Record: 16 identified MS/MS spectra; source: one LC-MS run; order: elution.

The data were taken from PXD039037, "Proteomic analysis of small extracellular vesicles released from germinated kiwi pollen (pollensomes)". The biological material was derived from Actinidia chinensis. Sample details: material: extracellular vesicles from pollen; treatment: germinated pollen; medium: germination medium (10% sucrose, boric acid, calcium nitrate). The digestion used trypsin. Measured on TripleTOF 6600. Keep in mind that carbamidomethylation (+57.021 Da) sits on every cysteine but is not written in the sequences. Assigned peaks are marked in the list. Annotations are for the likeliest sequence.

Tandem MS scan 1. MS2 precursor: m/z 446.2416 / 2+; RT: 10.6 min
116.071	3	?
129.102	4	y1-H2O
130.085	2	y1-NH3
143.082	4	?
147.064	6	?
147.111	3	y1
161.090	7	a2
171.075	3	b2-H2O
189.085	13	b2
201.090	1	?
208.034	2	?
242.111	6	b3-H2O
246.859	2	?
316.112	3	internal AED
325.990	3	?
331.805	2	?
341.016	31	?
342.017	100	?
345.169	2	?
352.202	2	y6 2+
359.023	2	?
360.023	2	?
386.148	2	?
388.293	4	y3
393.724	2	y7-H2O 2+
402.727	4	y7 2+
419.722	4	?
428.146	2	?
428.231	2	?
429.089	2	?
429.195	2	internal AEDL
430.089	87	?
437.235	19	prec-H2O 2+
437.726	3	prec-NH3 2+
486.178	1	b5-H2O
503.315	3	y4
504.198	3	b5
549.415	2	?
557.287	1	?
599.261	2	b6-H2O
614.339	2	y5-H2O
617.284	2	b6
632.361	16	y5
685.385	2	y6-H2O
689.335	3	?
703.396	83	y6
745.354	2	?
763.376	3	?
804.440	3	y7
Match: STAEDLKK - high, 99%
Formula: C37H66N10O15 | Theoretical neutral mass: 890.4709 Da | Bonds covered: 7 of 7 | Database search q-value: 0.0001 | Source protein: 5-methyltetrahydropteroyltriglutamate--homocysteine S-methyltransferase (CEY00_Acc13307, A0A2R6QVN2)

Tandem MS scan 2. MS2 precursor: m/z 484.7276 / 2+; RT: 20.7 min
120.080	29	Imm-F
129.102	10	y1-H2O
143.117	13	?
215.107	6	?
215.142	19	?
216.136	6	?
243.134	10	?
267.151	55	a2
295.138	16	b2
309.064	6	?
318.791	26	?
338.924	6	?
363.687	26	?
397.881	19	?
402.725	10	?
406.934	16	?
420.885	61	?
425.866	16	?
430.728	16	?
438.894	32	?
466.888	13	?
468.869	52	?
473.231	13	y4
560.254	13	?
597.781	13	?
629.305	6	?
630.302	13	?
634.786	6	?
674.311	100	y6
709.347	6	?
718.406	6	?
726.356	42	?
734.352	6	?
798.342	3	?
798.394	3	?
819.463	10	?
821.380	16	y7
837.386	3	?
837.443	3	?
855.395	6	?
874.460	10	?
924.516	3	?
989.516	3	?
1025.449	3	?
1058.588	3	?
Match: FFNSPNDK - fairly high, 90%
Formula: C44H61N11O14 | Theoretical neutral mass: 967.4399 Da | Bonds covered: 3 of 7 | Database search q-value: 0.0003

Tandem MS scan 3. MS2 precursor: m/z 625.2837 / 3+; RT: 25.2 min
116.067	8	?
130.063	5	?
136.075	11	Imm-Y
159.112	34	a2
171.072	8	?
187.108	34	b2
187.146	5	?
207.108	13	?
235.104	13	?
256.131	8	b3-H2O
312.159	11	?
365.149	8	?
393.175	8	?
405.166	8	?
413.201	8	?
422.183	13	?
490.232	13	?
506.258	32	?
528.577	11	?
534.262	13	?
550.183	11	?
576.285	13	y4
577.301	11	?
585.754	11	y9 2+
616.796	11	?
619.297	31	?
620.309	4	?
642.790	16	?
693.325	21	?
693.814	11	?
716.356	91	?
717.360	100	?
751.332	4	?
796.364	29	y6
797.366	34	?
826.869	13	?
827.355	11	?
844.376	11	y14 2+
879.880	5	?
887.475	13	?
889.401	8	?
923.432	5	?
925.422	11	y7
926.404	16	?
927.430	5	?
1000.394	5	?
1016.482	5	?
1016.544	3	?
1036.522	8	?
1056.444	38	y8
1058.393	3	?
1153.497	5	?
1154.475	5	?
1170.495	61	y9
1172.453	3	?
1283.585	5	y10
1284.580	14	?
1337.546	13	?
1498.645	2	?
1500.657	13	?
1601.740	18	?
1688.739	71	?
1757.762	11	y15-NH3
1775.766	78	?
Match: VSSTDTLNMEGYHTYR - fairly high, 90%
Formula: C79H120N22O29S | Theoretical neutral mass: 1872.8312 Da | Bonds covered: 7 of 15 | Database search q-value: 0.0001 | Source protein: Diacylglycerol kinase (CEY00_Acc19034, A0A2R6QCD2)

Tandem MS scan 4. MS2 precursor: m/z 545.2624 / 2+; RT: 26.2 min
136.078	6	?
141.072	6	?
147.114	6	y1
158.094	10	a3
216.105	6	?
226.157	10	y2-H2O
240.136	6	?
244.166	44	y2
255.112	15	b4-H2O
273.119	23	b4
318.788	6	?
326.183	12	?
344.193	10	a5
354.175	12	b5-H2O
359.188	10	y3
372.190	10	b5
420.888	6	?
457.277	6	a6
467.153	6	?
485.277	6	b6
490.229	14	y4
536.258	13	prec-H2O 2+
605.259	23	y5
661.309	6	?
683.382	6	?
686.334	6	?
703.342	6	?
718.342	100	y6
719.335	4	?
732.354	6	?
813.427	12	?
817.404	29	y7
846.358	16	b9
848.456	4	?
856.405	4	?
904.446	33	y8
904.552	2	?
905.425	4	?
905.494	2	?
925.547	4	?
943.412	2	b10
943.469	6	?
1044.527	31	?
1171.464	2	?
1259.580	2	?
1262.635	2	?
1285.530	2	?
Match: GGASVLDMDPK - fairly high, 90%
Formula: C45H76N12O17S | Theoretical neutral mass: 1088.5172 Da | Bonds covered: 8 of 10 | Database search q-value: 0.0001 | Source protein: Malic enzyme (CEY00_Acc09885, A0A2R6R4B8)

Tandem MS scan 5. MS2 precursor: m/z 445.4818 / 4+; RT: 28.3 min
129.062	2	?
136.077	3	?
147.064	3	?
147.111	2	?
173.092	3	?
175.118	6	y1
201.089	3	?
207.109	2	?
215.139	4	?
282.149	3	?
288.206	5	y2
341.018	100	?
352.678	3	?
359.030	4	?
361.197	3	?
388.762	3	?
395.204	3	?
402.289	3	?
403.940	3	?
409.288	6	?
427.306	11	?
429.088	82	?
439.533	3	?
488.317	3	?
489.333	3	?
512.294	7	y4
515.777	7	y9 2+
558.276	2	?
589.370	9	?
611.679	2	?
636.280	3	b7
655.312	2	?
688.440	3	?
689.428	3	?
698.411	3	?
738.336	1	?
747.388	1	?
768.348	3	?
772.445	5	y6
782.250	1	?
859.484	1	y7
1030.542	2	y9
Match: GAHQGQGLGNSFLSHIR - fairly high, 90%
Formula: C76H119N27O23 | Theoretical neutral mass: 1777.8972 Da | Bonds covered: 7 of 16 | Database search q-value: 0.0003

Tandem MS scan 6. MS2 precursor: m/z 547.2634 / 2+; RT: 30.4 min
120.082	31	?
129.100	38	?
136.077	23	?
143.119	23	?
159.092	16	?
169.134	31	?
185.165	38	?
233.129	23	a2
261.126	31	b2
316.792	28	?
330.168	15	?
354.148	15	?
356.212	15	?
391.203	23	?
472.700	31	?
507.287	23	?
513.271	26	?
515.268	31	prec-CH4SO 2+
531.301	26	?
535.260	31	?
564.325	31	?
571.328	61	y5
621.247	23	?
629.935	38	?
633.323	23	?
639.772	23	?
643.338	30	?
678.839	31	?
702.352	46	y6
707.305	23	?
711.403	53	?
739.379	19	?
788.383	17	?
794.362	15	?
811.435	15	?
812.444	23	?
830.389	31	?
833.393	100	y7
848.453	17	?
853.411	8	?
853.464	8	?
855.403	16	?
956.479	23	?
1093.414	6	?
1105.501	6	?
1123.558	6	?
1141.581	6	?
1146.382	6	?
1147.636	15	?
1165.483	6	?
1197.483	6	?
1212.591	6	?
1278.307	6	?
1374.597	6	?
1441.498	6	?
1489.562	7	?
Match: M(ox)LMMPGIER - fairly high, 90%
Formula: C45H80N12O13S3 | Theoretical neutral mass: 1092.5130 Da | Bonds covered: 3 of 8 | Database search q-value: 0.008

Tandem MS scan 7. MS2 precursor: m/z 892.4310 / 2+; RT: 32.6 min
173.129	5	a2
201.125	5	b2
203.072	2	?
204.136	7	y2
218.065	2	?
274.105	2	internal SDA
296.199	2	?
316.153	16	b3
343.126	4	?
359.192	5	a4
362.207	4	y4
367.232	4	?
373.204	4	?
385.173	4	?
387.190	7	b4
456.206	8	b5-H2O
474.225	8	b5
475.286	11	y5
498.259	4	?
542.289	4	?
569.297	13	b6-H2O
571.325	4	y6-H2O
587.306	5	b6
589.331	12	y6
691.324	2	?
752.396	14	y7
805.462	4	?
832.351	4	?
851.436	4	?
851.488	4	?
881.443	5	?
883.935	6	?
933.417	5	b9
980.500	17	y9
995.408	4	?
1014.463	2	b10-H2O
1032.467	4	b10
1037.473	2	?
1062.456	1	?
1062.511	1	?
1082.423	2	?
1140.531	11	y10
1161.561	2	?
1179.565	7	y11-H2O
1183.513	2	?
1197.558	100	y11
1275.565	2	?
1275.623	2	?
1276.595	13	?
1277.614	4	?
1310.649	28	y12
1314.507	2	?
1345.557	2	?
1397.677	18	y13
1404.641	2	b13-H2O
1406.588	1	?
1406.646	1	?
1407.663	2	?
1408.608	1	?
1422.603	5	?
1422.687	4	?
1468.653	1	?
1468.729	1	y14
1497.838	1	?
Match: LSDASIGCEVYNLGTGK - high, 99%
Formula: C75H122N20O28S | Theoretical neutral mass: 1782.8458 Da | Bonds covered: 13 of 16 | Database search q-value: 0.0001 | Source protein: UDP-glucose 4-epimerase (CEY00_Acc15575, A0A2R6QN19)

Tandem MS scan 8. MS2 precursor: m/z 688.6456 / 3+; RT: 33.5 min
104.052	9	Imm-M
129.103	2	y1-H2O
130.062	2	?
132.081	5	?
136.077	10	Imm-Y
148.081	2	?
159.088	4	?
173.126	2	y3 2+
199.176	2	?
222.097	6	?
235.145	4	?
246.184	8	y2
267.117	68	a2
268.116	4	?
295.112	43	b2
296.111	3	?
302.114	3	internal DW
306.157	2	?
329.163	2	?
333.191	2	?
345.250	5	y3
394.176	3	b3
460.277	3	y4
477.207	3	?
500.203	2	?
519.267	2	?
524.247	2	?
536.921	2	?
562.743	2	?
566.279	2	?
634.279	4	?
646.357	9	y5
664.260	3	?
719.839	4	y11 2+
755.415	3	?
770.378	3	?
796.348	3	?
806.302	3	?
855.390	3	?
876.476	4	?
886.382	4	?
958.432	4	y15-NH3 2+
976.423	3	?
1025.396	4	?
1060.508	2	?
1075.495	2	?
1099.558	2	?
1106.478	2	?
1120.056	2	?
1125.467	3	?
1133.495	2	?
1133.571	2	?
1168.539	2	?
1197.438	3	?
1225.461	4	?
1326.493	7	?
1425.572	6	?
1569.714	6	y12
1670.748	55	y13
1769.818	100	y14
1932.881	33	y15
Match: MYVTMDRYENDWDVVK - high, 99%
Formula: C91H134N22O29S2 | Theoretical neutral mass: 2062.9128 Da | Bonds covered: 9 of 15 | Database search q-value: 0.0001

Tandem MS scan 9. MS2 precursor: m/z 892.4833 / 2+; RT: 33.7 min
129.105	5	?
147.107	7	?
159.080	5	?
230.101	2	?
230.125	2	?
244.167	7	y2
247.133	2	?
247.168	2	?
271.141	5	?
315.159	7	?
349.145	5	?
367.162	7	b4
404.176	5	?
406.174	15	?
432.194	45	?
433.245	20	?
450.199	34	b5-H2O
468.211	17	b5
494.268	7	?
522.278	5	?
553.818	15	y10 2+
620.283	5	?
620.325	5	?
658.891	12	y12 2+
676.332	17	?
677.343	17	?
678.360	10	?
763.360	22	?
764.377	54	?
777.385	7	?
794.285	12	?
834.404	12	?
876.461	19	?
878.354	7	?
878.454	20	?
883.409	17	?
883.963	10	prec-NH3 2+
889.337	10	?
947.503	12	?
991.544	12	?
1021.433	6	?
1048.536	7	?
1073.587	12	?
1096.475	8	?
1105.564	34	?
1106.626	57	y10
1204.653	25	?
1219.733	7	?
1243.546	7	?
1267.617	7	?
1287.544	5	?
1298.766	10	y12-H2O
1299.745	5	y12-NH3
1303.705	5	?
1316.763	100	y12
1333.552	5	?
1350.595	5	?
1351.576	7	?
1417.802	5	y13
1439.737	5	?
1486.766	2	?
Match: (pyro)-QGPTTPLPDVVTIHTPK - fairly high, 90%
Formula: C81H130N20O25 | Theoretical neutral mass: 1782.9516 Da | Bonds covered: 4 of 16 | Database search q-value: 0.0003

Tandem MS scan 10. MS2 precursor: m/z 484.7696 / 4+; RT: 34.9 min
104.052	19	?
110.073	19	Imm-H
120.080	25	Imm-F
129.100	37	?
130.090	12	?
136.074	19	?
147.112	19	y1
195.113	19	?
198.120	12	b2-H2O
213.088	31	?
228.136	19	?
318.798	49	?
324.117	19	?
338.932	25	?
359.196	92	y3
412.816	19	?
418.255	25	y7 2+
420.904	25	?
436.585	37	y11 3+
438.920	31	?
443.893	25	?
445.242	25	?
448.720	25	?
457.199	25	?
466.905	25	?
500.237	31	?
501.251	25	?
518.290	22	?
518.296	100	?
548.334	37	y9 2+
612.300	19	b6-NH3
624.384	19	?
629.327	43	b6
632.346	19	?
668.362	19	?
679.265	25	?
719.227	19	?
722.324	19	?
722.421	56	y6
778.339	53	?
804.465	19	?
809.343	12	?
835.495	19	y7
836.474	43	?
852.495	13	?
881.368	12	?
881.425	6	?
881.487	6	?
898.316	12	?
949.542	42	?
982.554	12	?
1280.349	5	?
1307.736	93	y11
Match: SKLDGQPDLFIHIIPDK - fairly high, 90%
Formula: C89H142N22O26 | Theoretical neutral mass: 1935.0466 Da | Bonds covered: 6 of 16 | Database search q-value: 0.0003 | Source protein: Heat shock cognate protein (CEY00_Acc26013, A0A2R6PQB8)

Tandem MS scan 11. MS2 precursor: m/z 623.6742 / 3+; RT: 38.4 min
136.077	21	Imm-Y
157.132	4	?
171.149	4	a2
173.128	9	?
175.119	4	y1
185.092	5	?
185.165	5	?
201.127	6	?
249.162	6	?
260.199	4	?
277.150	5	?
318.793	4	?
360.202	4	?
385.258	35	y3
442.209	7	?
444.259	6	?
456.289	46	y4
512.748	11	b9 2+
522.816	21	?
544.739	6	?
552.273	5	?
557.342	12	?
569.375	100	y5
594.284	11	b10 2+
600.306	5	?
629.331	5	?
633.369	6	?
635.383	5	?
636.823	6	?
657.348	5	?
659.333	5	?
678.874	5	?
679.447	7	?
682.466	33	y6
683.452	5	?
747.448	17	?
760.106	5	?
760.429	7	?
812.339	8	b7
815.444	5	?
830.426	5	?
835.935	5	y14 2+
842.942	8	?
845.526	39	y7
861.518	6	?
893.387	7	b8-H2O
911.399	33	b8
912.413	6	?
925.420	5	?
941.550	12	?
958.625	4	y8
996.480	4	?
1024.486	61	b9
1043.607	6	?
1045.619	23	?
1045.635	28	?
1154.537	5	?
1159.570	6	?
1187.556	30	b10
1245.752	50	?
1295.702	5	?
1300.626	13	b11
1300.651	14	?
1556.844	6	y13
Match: VVNCHDSVIYILAPLR - high, 99%
Formula: C84H137N23O23S | Theoretical neutral mass: 1867.9978 Da | Bonds covered: 10 of 15 | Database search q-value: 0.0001

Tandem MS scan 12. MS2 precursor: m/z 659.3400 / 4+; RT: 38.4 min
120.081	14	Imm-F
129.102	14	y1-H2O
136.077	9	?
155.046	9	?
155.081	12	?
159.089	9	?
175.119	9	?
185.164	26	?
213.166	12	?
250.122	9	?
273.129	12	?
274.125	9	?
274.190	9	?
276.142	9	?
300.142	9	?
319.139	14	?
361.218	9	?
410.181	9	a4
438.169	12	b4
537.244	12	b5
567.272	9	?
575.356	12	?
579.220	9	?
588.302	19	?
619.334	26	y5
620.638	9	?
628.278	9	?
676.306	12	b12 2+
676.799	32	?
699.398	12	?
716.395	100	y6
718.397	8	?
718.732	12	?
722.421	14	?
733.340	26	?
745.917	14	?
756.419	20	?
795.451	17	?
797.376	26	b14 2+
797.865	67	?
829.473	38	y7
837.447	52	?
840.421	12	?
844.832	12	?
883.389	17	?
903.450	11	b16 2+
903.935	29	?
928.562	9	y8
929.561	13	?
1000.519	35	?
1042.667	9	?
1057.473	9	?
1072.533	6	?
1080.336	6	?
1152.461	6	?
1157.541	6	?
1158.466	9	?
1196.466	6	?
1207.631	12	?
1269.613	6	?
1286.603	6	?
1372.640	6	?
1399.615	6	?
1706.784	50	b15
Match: GHNEVVADRDEEIELVIPPVFEK - fairly high, 90%
Formula: C117H184N30O39 | Theoretical neutral mass: 2633.3337 Da | Bonds covered: 8 of 22 | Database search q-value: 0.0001 | Source protein: Tetratricopeptide repeat protein like (CEY00_Acc32897, A0A2R6P3R1)

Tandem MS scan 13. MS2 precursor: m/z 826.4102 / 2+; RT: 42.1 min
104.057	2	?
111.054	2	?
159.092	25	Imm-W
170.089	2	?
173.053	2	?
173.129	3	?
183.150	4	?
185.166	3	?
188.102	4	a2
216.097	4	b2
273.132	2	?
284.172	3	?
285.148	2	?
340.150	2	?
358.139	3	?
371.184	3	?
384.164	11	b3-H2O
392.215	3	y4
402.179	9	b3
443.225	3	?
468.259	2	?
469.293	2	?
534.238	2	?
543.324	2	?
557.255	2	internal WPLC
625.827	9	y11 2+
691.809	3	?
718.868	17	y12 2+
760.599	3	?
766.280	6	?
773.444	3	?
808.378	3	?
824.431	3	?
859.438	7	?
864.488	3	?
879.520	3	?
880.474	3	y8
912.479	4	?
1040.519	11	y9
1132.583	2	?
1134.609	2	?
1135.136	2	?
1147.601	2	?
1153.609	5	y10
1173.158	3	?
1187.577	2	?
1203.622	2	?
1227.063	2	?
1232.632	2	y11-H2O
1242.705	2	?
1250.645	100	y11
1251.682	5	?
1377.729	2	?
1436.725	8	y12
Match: NTWPLCIDFITSGK - fairly high, 90%
Formula: C75H114N18O22S | Theoretical neutral mass: 1650.8076 Da | Bonds covered: 6 of 13 | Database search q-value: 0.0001

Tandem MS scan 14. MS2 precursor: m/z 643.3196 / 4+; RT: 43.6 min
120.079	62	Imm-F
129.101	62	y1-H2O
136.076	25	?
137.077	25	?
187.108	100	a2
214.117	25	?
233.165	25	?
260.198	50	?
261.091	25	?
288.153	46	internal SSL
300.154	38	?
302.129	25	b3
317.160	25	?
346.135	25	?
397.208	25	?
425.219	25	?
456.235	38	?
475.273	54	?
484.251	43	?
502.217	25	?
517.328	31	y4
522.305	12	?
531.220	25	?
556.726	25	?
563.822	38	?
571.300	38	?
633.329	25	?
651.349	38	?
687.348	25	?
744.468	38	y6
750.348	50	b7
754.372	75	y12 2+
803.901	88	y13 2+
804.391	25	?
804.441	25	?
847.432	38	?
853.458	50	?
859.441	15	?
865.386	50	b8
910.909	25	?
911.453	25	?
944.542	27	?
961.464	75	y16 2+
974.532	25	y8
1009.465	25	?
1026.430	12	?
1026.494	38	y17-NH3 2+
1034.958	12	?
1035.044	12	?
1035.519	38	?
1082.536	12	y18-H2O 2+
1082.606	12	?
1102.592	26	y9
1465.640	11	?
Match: DVSSLFTDVVNCMQTENLELKK - fairly high, 90%
Formula: C109H180N28O39S2 | Theoretical neutral mass: 2569.2404 Da | Bonds covered: 10 of 21 | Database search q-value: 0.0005

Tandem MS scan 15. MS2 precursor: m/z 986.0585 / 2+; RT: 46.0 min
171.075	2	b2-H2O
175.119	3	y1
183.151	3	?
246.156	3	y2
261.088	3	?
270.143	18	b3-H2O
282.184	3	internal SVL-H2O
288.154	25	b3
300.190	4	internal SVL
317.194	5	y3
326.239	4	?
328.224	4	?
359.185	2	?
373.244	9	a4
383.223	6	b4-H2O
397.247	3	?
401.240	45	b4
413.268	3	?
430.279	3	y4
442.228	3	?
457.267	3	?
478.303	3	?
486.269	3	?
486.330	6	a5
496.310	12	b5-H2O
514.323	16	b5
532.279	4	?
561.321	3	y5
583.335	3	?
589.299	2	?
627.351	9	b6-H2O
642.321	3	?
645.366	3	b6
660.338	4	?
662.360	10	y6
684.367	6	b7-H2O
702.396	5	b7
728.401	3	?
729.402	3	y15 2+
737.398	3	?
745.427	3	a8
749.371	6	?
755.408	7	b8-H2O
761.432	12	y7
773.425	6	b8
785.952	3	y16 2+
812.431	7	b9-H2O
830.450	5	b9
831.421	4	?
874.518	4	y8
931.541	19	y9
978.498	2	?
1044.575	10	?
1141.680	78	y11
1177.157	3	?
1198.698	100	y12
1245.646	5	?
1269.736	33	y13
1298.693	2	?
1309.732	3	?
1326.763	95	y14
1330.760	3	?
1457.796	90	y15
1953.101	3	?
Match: TSVLIMGAGPIGLVTMLAAR - high, 99%
Formula: C87H155N23O24S2 | Theoretical neutral mass: 1970.1057 Da | Bonds covered: 16 of 19 | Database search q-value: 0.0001 | Source protein: Sorbitol dehydrogenase (CEY00_Acc01437, A0A2R6RWC5)

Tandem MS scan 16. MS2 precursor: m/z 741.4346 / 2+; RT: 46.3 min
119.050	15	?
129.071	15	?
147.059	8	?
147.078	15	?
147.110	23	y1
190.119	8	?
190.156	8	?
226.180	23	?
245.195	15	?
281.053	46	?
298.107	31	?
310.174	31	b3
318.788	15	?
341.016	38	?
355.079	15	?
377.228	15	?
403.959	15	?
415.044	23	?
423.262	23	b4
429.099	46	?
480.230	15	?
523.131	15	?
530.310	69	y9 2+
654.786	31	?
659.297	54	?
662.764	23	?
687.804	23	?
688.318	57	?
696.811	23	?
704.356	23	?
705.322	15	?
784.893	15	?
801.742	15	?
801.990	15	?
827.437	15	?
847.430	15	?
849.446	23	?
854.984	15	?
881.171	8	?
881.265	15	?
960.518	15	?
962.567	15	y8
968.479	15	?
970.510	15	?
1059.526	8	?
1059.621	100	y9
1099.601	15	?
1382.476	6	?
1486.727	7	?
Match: (pyro)-QVVLPLIFEALEK - fairly high, 90%
Formula: C72H116N14O19 | Theoretical neutral mass: 1480.8541 Da | Bonds covered: 4 of 12 | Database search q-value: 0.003